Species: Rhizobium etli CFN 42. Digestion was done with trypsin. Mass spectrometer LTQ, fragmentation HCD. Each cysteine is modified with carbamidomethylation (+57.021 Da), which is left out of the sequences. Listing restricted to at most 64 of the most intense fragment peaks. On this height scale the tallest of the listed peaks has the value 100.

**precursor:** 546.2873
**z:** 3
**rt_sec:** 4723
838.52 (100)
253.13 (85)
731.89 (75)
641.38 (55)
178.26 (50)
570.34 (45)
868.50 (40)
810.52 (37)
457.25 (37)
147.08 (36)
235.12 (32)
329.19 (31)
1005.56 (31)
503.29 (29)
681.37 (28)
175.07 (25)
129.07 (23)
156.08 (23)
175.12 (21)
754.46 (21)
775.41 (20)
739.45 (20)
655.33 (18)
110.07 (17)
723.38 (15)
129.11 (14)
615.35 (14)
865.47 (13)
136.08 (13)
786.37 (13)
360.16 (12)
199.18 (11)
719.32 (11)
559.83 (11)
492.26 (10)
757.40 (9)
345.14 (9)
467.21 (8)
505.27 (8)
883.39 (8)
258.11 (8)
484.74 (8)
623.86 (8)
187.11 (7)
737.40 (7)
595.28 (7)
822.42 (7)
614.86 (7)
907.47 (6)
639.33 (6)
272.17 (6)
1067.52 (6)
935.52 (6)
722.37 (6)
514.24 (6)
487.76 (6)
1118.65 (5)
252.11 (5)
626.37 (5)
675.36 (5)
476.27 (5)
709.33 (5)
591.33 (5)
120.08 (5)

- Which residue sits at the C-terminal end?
  Residue: arginine (R).

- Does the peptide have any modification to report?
  None to report.

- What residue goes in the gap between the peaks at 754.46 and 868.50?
  It works out to 114.04, which fits asparagine (N) (residue mass 114.04).

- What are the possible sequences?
  SSTDQLHNIALQGPR
Confidence: 0.99
Competing matches: -

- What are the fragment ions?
  175.12: y_1 +R, 272.17: y_2 +P, 329.19: y_3 +G, 457.25: y_4 +Q, 570.34: y_5 +L, 641.38: y_6 +A, 754.46: y_7 +I, 868.50: y_8 +N, 1005.56: y_9 +H, 503.29: y_9^2, 1118.65: y_10 +L, 559.83: y_10^2, 623.86: y_11^2 +Q, 681.37: y_12^2 +D, 731.89: y_13^2 +T, 775.41: y_14^2 +S, 175.07: b_2 +SS, 883.39: b_8, 1067.52: b_10 +IA, 615.35: y_11-NH3^2, 723.38: y_13-NH3^2, 258.11: b_3-H2O, 147.08: a_2, 252.11: int. HN, 345.14: int. TDQ, 110.07: imm. H